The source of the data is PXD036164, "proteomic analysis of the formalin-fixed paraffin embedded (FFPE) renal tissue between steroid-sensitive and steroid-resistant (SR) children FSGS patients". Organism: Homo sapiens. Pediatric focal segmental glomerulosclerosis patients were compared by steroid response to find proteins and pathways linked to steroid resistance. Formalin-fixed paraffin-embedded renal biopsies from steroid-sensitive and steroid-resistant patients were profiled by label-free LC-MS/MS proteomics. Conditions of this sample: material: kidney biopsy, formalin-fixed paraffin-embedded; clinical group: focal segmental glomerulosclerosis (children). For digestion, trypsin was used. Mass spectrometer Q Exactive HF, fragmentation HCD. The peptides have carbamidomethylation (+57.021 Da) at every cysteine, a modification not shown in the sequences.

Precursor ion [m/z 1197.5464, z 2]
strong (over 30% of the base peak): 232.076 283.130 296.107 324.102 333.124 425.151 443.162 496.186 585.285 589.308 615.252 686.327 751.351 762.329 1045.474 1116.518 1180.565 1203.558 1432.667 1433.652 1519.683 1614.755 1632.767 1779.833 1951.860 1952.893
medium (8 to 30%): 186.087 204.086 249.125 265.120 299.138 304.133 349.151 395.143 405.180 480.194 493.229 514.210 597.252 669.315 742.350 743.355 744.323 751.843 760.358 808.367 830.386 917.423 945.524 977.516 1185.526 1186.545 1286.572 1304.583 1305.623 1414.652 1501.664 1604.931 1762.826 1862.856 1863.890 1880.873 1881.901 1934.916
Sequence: GQYVHTGSSGAASTQSLFTACYT, 99%
Mods: only the fixed ones
Error: +7.9 ppm
Matched intensity: 73%
Bond coverage: 18 of 22
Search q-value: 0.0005
Protein: Fructose-bisphosphate aldolase B (ALDOB, P05062)
Taxon: Homo sapiens
Precursor neutral mass: 2393.078 Da
Assigned peaks: 283.13: y2; 443.16: y3; 615.25: y5; 186.09: b2; 349.15: b3; 585.29: b5; 686.33: b6; 743.36: b7; 830.39: b8; 917.42: b9; 1045.47: b11; 1116.52: b12; 1203.56: b13; 1304.58: b14; 1432.67: b15; 1519.68: b16; 1632.77: b17; 1779.83: b18; 1880.87: b19; 265.12: y2-H2O; 425.15: y3-H2O; 496.19: y4-H2O; 1185.53: b13-H2O; 1286.57: b14-H2O; 1414.65: b15-H2O; 1501.66: b16-H2O; 751.35: b16-H2O(2+); 751.84: b16-NH3(2+); 1614.76: b17-H2O; 808.37: b17-NH3(2+); 1762.83: b18-NH3; 1862.86: b19-H2O; 1934.92: b20-NH3; 232.08: AC internal; 249.13: FT internal; 296.11: CY-CO internal; 324.10: CY internal; 333.12: TAC internal; 395.14: ACY internal; 480.19: FTAC internal